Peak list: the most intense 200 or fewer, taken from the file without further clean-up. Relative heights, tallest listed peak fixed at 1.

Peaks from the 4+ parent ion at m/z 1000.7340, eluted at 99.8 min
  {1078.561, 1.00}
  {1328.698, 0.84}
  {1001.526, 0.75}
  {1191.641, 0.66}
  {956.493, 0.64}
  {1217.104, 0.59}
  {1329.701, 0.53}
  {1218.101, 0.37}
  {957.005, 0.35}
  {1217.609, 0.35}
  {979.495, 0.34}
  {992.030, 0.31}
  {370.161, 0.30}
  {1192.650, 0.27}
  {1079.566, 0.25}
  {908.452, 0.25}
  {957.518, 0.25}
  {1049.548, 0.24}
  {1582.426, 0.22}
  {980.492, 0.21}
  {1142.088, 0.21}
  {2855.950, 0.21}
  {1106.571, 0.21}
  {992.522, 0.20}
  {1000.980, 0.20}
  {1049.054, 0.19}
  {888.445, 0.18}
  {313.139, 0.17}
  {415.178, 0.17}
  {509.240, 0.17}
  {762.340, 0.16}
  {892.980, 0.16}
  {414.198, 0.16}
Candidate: AEVDGQDFTNANVELDANNAGADLNIHLVANAGSAFSVR
Est. probability: 60%
Other possibilities: something else 40%
Peak annotations: y11 (1078.561), y13 (1328.698), y12 (1191.641), y19²⁺ (956.493), y13 13C (1329.701), y10 (979.495), y20²⁺ (992.030), y12 13C (1192.650), y11 13C (1079.566), y9 (908.452), y21²⁺ 13C (1049.548), y10 13C (980.492), y21²⁺ (1049.054), b4 (415.178), ANVE internal (414.198)

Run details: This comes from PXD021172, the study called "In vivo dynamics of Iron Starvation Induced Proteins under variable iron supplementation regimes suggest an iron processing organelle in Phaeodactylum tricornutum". The biological source of the sample is Phaeodactylum tricornutum. Experimental condition: material: cells. Proteolytic enzyme: trypsin. Data acquired on Q Exactive Plus.